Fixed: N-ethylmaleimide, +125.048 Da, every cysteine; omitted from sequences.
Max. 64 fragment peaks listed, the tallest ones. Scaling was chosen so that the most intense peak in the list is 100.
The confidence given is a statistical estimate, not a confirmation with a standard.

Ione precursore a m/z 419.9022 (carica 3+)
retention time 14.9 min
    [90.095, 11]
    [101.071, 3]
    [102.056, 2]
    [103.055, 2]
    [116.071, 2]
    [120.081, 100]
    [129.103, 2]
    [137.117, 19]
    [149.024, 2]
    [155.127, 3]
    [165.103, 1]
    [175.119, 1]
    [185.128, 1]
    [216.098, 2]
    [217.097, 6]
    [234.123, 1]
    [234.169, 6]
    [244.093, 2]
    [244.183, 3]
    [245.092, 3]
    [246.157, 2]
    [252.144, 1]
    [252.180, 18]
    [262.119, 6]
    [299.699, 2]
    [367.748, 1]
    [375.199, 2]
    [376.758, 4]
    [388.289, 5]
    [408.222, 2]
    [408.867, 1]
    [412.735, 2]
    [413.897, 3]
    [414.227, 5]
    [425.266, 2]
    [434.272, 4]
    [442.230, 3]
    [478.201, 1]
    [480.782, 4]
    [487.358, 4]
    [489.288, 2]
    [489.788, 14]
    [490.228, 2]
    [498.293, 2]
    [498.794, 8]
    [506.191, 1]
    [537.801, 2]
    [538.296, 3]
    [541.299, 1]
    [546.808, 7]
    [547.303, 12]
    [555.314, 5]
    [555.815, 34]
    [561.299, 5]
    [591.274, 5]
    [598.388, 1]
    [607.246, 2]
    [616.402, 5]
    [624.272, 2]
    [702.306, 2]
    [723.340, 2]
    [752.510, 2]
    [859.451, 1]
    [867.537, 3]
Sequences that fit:
* FNEDK[+8.0142]EVK[+8.0142]PK[+8.0142]	very strong
Mods: a heavy SILAC label on K5, a heavy SILAC label on K8 and a heavy SILAC label on K10; Elemental formula: C37[13C]18H88N8[15N]6O18; Mass error: +1.6 ppm; Explained intensity: 76%; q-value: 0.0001; Protein: Dolichyl-diphosphooligosaccharide--protein glycosyltransferase subunit 2 (OstDelta, Q7K110); Location: 507-516; Precursor neutral mass: 1256.685 Da; Residues the ladder does not order: none
Identified fragments: 155.13 [y1], 252.18 [y2], 388.29 [y3], 487.36 [y4], 244.18 [y4²⁺], 616.40 [y5], 752.51 [y6], 376.76 [y6²⁺], 867.54 [y7], 434.27 [y7²⁺], 498.79 [y8²⁺], 555.82 [y9²⁺], 262.12 [b2], 506.19 [b4], 137.12 [y1-H2O], 234.17 [y2-H2O], 598.39 [y5-H2O], 299.70 [y5-H2O²⁺], 425.27 [y7-H2O²⁺], 489.79 [y8-H2O²⁺], 546.81 [y9-H2O²⁺], 547.30 [y9-NH3²⁺], 245.09 [b2-NH3], 234.12 [a2], 413.90 [p-H2O³⁺], 414.23 [p-NH3³⁺], 216.10 [internal NE-CO], 244.09 [internal NE], 252.14 [internal DK[+8.0142]], 102.06 [imm E], 120.08 [imm F]

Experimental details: This sample is of Drosophila melanogaster origin. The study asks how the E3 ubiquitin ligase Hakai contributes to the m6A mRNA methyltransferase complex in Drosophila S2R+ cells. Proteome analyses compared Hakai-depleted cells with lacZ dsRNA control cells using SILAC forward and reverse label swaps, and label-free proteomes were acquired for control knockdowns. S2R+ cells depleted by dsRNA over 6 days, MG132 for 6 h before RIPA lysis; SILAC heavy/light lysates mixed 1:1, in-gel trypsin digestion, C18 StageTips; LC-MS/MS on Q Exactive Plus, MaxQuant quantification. Experimental condition: strain: S2R+; material: cells; silac mix: Hakai knockdown (heavy) vs lacZ control knockdown (light), forward. The proteins were cleaved with trypsin. Setup: Q Exactive Plus, HCD.